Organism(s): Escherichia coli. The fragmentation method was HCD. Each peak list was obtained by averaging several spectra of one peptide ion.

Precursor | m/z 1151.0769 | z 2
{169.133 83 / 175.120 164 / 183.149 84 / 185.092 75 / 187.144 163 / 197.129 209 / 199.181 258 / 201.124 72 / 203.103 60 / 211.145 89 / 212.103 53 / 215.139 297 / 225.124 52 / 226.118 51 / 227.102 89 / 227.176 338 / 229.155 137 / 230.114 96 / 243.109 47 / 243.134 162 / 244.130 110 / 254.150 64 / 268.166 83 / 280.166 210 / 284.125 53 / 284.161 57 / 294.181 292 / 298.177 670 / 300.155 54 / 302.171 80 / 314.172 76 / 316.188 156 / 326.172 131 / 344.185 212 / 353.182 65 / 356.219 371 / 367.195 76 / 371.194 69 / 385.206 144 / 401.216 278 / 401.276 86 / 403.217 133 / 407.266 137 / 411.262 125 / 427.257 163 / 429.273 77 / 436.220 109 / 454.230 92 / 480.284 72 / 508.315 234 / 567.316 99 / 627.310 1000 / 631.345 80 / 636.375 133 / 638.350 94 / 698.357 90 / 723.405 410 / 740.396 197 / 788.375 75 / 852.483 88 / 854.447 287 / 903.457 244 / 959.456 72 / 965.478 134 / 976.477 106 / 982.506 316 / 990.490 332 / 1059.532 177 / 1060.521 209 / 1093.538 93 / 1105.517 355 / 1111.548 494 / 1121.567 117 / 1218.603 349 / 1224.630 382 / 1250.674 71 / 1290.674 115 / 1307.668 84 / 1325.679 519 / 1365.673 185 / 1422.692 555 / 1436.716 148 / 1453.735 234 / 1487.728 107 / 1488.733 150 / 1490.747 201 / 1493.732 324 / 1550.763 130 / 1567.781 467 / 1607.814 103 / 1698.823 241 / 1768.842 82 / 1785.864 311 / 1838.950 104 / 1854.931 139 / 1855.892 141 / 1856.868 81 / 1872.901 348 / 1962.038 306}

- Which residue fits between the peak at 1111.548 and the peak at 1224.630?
  Gap of 113.082 observed, consistent with residue mass 113.084 for leucine or isoleucine (L/I).

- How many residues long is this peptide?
  It contains 20 residues.

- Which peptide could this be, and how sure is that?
  ITTLSSMNQTLEQMSQTLFK, high

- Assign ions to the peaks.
  185.092 = internal-TT-H2O, 187.144 = a2, 197.129 = b2-H2O, 201.124 = internal-LS, 203.103 = internal-TT, 212.103 = internal-QT-H2O, 215.139 = b2, 225.124 = internal-LE-H2O, 230.114 = internal-QT, 243.109 = internal-NQ, 243.134 = internal-LE, 284.161 = internal-TLS-H2O, 294.181 = y2, 298.177 = b3-H2O, 302.171 = internal-TLS, 316.188 = b3, 326.172 = internal-TLE-H2O, 344.185 = internal-TLE, 353.182 = internal-LEQ-H2O, 371.194 = internal-LEQ, 401.276 = a4, 403.217 = internal-TTLS, 407.266 = y3, 411.262 = b4-H2O, 429.273 = b4, 508.315 = y4, 636.375 = y5, 723.405 = y6, 854.447 = y7, 959.456 = b9-NH3, 965.478 = y8-NH3, 976.477 = b9, 982.506 = y8, 1093.538 = y9-H2O, 1111.548 = y9, 1224.630 = y10, 1307.668 = y11-H2O, 1325.679 = y11, 1436.716 = y12-NH3, 1453.735 = y12, 1550.763 = y13-NH3, 1567.781 = y13, 1698.823 = y14, 1768.842 = y15-NH3, 1785.864 = y15, 1872.901 = y16